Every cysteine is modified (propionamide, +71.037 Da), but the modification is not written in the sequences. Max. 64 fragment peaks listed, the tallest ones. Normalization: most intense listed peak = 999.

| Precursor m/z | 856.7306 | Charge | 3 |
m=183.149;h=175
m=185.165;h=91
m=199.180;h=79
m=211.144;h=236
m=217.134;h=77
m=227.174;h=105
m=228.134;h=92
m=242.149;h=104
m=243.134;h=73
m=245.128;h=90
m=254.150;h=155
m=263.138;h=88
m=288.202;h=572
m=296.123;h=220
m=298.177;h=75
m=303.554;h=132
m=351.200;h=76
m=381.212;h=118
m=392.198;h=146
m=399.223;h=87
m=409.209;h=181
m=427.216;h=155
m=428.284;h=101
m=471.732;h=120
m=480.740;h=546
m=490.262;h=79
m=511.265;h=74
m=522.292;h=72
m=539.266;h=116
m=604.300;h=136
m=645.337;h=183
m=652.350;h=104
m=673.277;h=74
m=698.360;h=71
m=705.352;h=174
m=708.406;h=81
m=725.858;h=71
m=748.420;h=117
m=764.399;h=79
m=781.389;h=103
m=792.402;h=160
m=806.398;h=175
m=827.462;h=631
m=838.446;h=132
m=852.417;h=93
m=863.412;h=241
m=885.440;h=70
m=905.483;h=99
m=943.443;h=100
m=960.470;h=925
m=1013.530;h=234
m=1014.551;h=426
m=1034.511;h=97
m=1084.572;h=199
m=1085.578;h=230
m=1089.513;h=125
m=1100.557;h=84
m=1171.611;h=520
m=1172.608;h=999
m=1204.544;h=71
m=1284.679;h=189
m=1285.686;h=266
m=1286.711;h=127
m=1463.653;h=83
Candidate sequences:
1. PGVPFFFLEASDGDEPGTTNSDLR | near certain
PTMs: none
Precursor error: -4.5 ppm
Explained intensity: 38%
Backbone bonds with an ion: 14 of 23
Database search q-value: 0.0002
Source protein: Cadherin-16 (CDH16, Q5E9G7)
Species: Bos taurus
Measured neutral mass: 2567.170 Da
Order taken from the database: P1-V3, E9-G13, S21-D22, L23-R24
Annotation:
m=183.149;h=175 <none>
m=185.165;h=91 <none>
m=199.180;h=79 <none>
m=211.144;h=236 <none>
m=217.134;h=77 <none>
m=227.174;h=105 <none>
m=228.134;h=92 <none>
m=242.149;h=104 <none>
m=243.134;h=73 <none>
m=245.128;h=90 <none>
m=254.150;h=155 <b3>
m=263.138;h=88 <none>
m=288.202;h=572 <y2>
m=296.123;h=220 <none>
m=298.177;h=75 <none>
m=303.554;h=132 <none>
m=351.200;h=76 <b4>
m=381.212;h=118 <none>
m=392.198;h=146 <internal-PFF>
m=399.223;h=87 <none>
m=409.209;h=181 <none>
m=427.216;h=155 <none>
m=428.284;h=101 <none>
m=471.732;h=120 <y9-H2O^2>
m=480.740;h=546 <y9^2>
m=490.262;h=79 <y4>
m=511.265;h=74 <none>
m=522.292;h=72 <none>
m=539.266;h=116 <internal-PFFF>
m=604.300;h=136 <y5>
m=645.337;h=183 <b6>
m=652.350;h=104 <internal-PFFFL>
m=673.277;h=74 <none>
m=698.360;h=71 <none>
m=705.352;h=174 <y6>
m=708.406;h=81 <none>
m=725.858;h=71 <none>
m=748.420;h=117 <none>
m=764.399;h=79 <none>
m=781.389;h=103 <internal-PFFFLE>
m=792.402;h=160 <b7>
m=806.398;h=175 <y7>
m=827.462;h=631 <none>
m=838.446;h=132 <none>
m=852.417;h=93 <none>
m=863.412;h=241 <y8>
m=885.440;h=70 <none>
m=905.483;h=99 <b8>
m=943.443;h=100 <y9-NH3>
m=960.470;h=925 <y9>
m=1013.530;h=234 <none>
m=1014.551;h=426 <none>
m=1034.511;h=97 <none>
m=1084.572;h=199 <none>
m=1085.578;h=230 <none>
m=1089.513;h=125 <y10>
m=1100.557;h=84 <none>
m=1171.611;h=520 <none>
m=1172.608;h=999 <none>
m=1204.544;h=71 <y11>
m=1284.679;h=189 <none>
m=1285.686;h=266 <none>
m=1286.711;h=127 <none>
m=1463.653;h=83 <none>

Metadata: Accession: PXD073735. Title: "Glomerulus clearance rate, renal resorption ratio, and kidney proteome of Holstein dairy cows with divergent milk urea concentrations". The biological source of the sample is Bos taurus. Experimental condition: strain: German Holstein; material: kidney cortex and medulla; medium: total mixed ration, 15% crude protein. Proteolysis: trypsin. Note that the instrument was Q Exactive HF.